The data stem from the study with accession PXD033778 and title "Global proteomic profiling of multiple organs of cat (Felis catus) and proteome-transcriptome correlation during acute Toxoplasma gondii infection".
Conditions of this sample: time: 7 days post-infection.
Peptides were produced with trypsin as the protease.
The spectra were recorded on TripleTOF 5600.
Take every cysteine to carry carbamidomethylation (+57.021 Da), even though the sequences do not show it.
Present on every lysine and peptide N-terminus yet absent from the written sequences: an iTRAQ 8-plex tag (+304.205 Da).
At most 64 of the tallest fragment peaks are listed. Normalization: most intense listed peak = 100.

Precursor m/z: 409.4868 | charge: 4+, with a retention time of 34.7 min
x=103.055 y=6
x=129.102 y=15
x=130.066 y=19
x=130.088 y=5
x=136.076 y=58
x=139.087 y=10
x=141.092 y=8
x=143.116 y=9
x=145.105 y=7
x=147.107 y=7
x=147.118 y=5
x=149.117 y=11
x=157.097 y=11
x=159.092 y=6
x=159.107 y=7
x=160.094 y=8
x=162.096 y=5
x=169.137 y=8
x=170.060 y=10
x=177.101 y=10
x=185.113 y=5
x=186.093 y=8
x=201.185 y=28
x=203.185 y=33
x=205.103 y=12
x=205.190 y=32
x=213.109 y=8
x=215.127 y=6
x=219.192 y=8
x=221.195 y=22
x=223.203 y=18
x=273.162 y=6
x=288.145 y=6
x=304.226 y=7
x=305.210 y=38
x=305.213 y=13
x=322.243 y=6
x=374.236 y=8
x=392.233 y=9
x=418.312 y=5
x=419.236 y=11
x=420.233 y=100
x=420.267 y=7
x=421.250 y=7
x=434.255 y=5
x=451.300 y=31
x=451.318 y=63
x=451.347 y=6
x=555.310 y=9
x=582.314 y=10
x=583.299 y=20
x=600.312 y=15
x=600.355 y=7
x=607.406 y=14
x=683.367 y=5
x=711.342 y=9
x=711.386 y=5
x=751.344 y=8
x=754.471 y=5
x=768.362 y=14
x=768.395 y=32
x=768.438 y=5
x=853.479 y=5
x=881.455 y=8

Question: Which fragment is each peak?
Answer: {"451.318": "y1 +K", "607.406": "y3 +GV", "754.471": "y4 +F", "420.233": "b1 +D", "583.299": "b2 +Y", "768.395": "b4 +QG", "881.455": "b5 +L", "751.344": "b4-NH3", "555.310": "a2", "683.367": "a3", "136.076": "imm(Y)", "305.210": "intact tag"}

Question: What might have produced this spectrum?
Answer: DYQGLFGVK
Probability: 99%

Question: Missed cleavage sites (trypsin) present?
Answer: None present.